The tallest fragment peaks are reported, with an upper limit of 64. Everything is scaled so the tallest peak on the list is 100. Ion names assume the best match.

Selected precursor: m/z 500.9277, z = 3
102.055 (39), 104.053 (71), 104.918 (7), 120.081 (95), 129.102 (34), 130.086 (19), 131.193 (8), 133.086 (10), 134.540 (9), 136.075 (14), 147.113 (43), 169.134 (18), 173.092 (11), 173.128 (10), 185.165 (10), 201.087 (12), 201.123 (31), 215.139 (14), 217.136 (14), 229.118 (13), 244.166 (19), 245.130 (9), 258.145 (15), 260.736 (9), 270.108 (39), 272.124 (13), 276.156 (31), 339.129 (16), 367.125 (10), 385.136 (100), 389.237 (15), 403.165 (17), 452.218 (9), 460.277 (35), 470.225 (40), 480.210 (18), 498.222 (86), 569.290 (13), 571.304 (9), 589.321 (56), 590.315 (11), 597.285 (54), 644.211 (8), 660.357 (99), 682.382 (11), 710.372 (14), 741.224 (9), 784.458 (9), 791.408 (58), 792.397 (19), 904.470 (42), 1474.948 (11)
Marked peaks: 102.055 (Imm-E) | 104.053 (Imm-M) | 129.102 (y1-H2O) | 130.086 (y1-NH3) | 147.113 (y1) | 173.092 (AE-CO internal) | 201.087 (AE internal) | 201.123 (DI-CO internal) | 217.136 (LM-CO internal) | 229.118 (DI internal) | 245.130 (LM internal) | 258.145 (y2-H2O) | 270.108 (b3) | 272.124 (AEA internal) | 276.156 (y2) | 367.125 (b4-H2O) | 385.136 (b4) | 389.237 (y3) | 403.165 (MAEA internal) | 460.277 (y4) | 470.225 (a5) | 480.210 (b5-H2O) | 498.222 (b5) | 569.290 (a6) | 571.304 (y5-H2O) | 589.321 (y5) | 597.285 (b6) | 660.357 (y6) | 682.382 (a7) | 710.372 (b7) | 904.470 (y8)
Interpretation: PGDDIVLMAEALEK
Assignment confidence: very likely, 85%
Runners-up: none close
Mods: none
Molecular formula: C65H109N15O23S
Matched intensity: 73%
Bond coverage: 11 of 13
Order taken from the database: P1-D3

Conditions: Organism: Homo sapiens. Recorded for this sample: material: colorectal tissue, microdissected cells (FFPE); clinical group: cancer. Digest: trypsin. Fragment ions were generated by HCD.